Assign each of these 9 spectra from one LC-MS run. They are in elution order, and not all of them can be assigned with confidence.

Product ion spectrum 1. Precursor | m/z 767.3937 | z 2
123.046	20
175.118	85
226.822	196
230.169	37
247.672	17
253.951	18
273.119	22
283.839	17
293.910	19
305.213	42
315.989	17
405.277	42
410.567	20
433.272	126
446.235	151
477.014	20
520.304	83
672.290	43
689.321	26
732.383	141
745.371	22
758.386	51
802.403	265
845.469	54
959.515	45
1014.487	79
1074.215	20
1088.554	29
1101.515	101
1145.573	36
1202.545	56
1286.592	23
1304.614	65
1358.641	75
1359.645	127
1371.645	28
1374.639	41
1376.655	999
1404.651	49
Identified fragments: y_1 at 175.118 | y_4 at 446.235 | y_6 at 689.321 | y_7 at 802.403 | y_9 at 1014.487 | y_10 at 1101.515 | b_1 at 433.272 | b_2 at 520.304 | b_4 at 732.383 | b_5 at 845.469 | b_6 at 959.515 | b_7 at 1088.554 | b_8 at 1145.573 | y_2-NH3 at 273.119 | y_6-NH3 at 672.290 | a_1 at 405.277 | prec-H2O^2+ at 758.386 | tag ion at 305.213
Assignment: (+304.21)-QSPDINQ(+0.98)GVDR
Confidence: very strong
Not ruled out: nothing close

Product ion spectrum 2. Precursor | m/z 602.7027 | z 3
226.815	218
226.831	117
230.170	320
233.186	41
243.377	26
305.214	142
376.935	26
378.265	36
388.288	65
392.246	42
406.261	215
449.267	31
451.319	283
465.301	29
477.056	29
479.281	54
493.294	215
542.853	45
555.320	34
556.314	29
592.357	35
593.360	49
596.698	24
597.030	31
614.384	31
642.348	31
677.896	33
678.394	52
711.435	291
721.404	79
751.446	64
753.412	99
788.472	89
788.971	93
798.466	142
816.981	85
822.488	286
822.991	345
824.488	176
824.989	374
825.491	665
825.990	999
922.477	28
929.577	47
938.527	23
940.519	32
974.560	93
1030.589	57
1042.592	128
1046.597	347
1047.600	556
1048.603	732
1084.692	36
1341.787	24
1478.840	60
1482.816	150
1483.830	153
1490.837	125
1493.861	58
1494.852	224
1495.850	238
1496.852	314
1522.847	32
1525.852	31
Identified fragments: y_1 at 451.319 | y_4 at 1084.692 | y_4^2+ at 542.853 | b_1 at 392.246 | b_2 at 479.281 | b_3 at 592.357 | b_4 at 721.404 | b_6 at 922.477 | b_7^2+ at 677.896 | prec-NH3^3+ at 596.698 | tag ion at 305.214 | b_3 isotope at 593.360 | prec-NH3^3+ isotope at 597.030 | b_7^2+ isotope at 678.394
Assignment: (+304.21)-SSLESNK(+304.21)K(+304.21) at M+1
Confidence: weak
Not ruled out: (+304.21)-SSIESNK(+304.21)K(+304.21) at M+1, weak
Leucine and isoleucine cannot be told apart here.

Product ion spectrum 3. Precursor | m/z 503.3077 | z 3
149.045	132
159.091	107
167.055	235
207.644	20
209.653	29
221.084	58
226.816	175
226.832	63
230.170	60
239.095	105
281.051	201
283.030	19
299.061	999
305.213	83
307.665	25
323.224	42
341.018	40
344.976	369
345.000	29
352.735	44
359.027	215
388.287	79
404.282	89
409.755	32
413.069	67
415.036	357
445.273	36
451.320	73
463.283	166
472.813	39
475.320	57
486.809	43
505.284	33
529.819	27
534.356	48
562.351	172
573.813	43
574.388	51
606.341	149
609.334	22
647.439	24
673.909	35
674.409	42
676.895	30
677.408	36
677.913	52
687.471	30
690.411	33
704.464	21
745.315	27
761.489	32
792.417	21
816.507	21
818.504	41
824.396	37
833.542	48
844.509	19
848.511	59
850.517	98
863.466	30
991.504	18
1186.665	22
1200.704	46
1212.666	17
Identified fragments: y_1 at 451.320 | y_2 at 534.356 | y_3 at 647.439 | y_4 at 704.464 | y_4^2+ at 352.735 | y_5 at 761.489 | y_6 at 818.504 | y_6^2+ at 409.755 | b_2 at 463.283 | b_3 at 562.351 | b_4 at 690.411 | b_2-H2O at 445.273 | tag ion at 305.213
Assignment: (+304.21)-GTVQGGGLT(-18.01)K(+304.21)
Confidence: weak
Not ruled out: nothing close

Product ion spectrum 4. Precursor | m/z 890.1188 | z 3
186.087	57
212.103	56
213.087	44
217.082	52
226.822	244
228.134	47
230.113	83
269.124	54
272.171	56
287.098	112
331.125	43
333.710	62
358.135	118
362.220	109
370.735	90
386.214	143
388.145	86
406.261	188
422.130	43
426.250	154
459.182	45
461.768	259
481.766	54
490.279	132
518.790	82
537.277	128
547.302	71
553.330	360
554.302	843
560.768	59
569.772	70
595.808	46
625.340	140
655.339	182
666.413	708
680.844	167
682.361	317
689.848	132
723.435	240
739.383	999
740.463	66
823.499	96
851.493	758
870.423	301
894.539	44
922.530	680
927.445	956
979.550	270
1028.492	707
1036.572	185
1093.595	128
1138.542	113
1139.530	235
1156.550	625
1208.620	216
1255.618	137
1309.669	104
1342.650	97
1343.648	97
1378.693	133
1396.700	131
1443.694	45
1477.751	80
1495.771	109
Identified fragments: y_2 at 272.171 | y_4 at 386.214 | y_6 at 554.302 | y_7 at 625.340 | y_8 at 682.361 | y_9 at 739.383 | b_1 at 406.261 | b_2 at 553.330 | b_3 at 666.413 | b_4 at 723.435 | b_5 at 851.493 | b_6 at 922.530 | b_7 at 979.550 | b_8 at 1036.572 | b_9 at 1093.595 | b_10 at 1208.620 | b_11 at 1309.669 | b_12 at 1396.700 | b_13 at 1495.771 | y_6-NH3 at 537.277 | b_12-H2O at 1378.693 | b_13-H2O at 1477.751 | a_5 at 823.499 | a_6 at 894.539 | internal GQ at 186.087 | internal GGP at 212.103 | internal DT at 217.082 | internal VQ at 228.134 | internal QT at 230.113 | internal GGGD at 287.098 | internal GGDT at 331.125
Assignment: (+304.21)-TFLGQAGGGDTSVQTGM(+15.99)GGAPAGGPR at M+1
Confidence: strong
Not ruled out: nothing close

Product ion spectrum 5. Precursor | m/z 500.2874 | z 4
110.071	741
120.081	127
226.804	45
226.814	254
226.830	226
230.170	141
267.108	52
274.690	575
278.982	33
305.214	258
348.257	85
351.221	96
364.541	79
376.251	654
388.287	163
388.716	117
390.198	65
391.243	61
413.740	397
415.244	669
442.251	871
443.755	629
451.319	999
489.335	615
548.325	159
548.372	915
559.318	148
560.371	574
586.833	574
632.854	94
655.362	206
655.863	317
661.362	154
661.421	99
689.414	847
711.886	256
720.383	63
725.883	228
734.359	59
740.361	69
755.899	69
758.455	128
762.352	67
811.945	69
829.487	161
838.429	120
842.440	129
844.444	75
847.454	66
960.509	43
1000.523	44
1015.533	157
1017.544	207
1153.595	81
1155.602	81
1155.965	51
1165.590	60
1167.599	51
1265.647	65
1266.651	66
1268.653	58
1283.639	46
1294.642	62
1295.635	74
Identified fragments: no assignments
Assignment: unassigned

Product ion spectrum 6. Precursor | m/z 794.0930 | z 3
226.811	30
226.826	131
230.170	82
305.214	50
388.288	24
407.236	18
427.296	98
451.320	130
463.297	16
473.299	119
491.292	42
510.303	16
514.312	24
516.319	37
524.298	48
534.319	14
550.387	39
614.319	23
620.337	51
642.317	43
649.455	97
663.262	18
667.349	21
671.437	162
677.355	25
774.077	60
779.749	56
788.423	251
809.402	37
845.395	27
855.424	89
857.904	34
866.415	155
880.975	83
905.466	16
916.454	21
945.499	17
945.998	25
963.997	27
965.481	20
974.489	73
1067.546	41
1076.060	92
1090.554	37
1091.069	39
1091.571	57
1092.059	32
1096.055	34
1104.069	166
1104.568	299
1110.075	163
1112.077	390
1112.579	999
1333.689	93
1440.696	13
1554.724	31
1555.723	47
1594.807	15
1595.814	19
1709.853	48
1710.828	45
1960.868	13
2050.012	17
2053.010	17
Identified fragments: y_1 at 451.320 | y_2 at 550.387 | y_3 at 649.455 | y_9 at 1333.689 | y_9^2+ at 667.349 | y_13^2+ at 880.975 | y_14^2+ at 945.499 | b_1 at 491.292 | b_2 at 620.337 | b_3 at 677.355 | b_6^2+ at 524.298 | b_11 at 1594.807 | b_12^2+ at 866.415 | b_14^2+ at 965.481 | b_12-NH3^2+ at 857.904 | a_1 at 463.297 | prec-NH3^3+ at 788.423 | tag ion at 305.214 | y_14^2+ isotope at 945.998 | b_11 isotope at 1595.814
Assignment: (+304.21)-WEGITRPYSAEDVVK(+304.21) with a sodium ion in place of a proton (+21.982 Da) (unlocalised)
Confidence: strong
Not ruled out: nothing close

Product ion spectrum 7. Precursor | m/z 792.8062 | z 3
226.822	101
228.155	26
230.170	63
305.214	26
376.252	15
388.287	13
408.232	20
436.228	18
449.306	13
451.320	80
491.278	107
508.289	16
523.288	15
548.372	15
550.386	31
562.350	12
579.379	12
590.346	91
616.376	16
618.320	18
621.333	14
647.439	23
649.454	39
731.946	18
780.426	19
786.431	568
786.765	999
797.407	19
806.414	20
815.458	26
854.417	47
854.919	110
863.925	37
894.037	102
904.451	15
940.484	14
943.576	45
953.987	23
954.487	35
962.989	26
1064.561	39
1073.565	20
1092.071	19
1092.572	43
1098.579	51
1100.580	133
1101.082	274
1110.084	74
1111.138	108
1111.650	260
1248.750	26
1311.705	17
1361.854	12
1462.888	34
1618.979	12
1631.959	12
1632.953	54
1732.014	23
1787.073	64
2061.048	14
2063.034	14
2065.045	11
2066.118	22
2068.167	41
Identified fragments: y_5 at 616.376 | y_8 at 1248.750 | y_9 at 1361.854 | y_10 at 1462.888 | y_10^2+ at 731.946 | y_12 at 1618.979 | y_14 at 1787.073 | y_14^2+ at 894.037 | y_15^2+ at 943.576 | b_1 at 376.252 | b_2 at 491.278 | b_3 at 590.346 | b_6 at 815.458 | a_3 at 562.350 | tag ion at 305.214
Assignment: (+304.21)-ADVPAGVTLAEK(+304.21)QTLVR
Confidence: strong
Not ruled out: nothing close

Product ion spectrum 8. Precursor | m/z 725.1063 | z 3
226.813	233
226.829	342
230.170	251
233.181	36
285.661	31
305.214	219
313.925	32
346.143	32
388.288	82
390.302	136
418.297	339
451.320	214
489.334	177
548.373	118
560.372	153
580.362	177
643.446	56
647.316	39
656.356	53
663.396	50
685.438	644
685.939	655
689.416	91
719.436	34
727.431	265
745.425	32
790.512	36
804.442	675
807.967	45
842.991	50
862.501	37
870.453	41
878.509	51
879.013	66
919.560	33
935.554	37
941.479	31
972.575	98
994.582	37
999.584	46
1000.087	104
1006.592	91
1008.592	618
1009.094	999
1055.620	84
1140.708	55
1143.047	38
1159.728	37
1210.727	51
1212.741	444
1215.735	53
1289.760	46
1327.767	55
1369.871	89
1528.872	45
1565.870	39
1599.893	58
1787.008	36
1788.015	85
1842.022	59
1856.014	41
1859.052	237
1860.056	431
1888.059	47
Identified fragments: y_1 at 451.320 | y_2 at 580.362 | y_3 at 727.431 | y_4 at 1159.728 | y_6 at 1369.871 | y_6^2+ at 685.438 | y_9^2+ at 842.991 | y_10^2+ at 878.509 | b_1 at 418.297 | b_2 at 489.334 | b_3 at 560.372 | b_4 at 689.416 | b_5 at 804.442 | a_1 at 390.302 | prec-NH3^3+ at 719.436 | internal PLK(+304.21) at 643.446 | internal PLK(+304.21)F at 790.512 | internal PLK(+304.21)FE at 919.560 | tag ion at 305.214 | y_6^2+ isotope at 685.939 | y_10^2+ isotope at 879.013
Assignment: (+304.21)-LAAQ(+0.98)DPLK(+304.21)FEK(+304.21)
Confidence: very strong
Not ruled out: nothing close

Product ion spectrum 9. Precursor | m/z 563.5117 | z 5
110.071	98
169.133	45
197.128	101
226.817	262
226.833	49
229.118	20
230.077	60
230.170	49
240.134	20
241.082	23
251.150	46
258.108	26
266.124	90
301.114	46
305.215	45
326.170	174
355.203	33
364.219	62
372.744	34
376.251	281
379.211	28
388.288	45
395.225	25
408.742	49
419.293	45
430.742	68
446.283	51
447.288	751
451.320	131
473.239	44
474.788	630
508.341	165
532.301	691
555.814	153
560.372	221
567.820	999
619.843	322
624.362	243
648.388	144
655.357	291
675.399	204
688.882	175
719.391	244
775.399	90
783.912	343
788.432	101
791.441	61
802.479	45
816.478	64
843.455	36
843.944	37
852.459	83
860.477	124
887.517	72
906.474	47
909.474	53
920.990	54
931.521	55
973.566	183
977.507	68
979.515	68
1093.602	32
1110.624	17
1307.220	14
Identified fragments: y_1 at 451.320 | y_3^2+ at 372.744 | y_5^2+ at 474.788 | y_6^2+ at 532.301 | y_6^3+ at 355.203 | y_7^2+ at 567.820 | y_8^2+ at 624.362 | y_9^2+ at 688.882 | y_11^2+ at 788.432 | y_12^2+ at 852.459 | y_13^2+ at 920.990 | b_1 at 376.251 | b_2 at 447.288 | b_3 at 560.372 | b_4 at 675.399 | b_6 at 860.477 | b_7 at 973.566 | b_8 at 1110.624 | b_8^2+ at 555.814 | b_9^2+ at 619.843 | b_10^2+ at 655.357 | b_11^2+ at 719.391 | b_12^2+ at 783.912 | y_12-NH3^2+ at 843.944 | b_6-NH3 at 843.455 | b_8-NH3 at 1093.602 | b_12-NH3^2+ at 775.399 | a_2 at 419.293 | internal ID at 229.118 | internal DN at 230.077 | internal IH at 251.150 | internal QE at 258.108 | internal HQ at 266.124 | internal DNA at 301.114 | internal IHQ at 379.211 | imm H at 110.071 | tag ion at 305.215
Assignment: (+304.21)-AAIDNAIHQAQELAN(+0.98)GFHRK(+304.21)
Confidence: very strong
Not ruled out: nothing close

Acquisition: The proteins had been digested by trypsin. The data come from Orbitrap Fusion Lumos.